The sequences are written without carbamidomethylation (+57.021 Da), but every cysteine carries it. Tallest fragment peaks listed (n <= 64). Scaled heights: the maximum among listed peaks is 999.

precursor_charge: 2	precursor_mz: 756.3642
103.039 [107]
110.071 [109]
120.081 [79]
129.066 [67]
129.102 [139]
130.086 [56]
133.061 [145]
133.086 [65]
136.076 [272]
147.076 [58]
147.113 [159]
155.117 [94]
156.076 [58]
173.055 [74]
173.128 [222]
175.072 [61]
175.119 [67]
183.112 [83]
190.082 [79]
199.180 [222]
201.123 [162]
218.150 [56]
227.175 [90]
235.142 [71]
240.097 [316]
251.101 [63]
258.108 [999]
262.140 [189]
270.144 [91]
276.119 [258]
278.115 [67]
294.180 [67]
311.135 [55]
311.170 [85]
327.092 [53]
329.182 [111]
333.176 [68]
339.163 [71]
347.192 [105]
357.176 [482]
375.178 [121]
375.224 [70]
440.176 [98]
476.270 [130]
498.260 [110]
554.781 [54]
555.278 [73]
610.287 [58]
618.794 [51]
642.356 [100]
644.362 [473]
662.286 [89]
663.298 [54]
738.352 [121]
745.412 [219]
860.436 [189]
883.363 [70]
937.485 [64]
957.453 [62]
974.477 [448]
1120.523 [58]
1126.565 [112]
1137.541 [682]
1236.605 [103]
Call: SSTVYNDTPATIDK (50%); alternatively SSTVYNDTPATLDK (50%)
Observed mass: 1510.714 Da
Assigned peaks, assuming the first: 129.102 -> y1-H2O, 130.086 -> y1-NH3, 136.076 -> imm. Y, 147.076 -> a2, 147.113 -> y1, 173.128 -> TV-CO internal, 175.072 -> b2, 183.112 -> TV-H2O internal, 201.123 -> TV internal, 258.108 -> b3-H2O, 262.140 -> y2, 270.144 -> TPA internal, 276.119 -> b3, 278.115 -> YN internal, 357.176 -> b4-H2O, 375.224 -> y3, 476.270 -> y4, 644.362 -> y6, 745.412 -> y7, 860.436 -> y8, 957.453 -> y9-NH3, 974.477 -> y9, 1120.523 -> y10-NH3, 1137.541 -> y10, 1236.605 -> y11

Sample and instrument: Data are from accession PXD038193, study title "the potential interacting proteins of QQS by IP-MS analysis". Biological source: Arabidopsis thaliana. The proteins underwent trypsin digestion. Fragmentation: HCD; instrument: LTQ.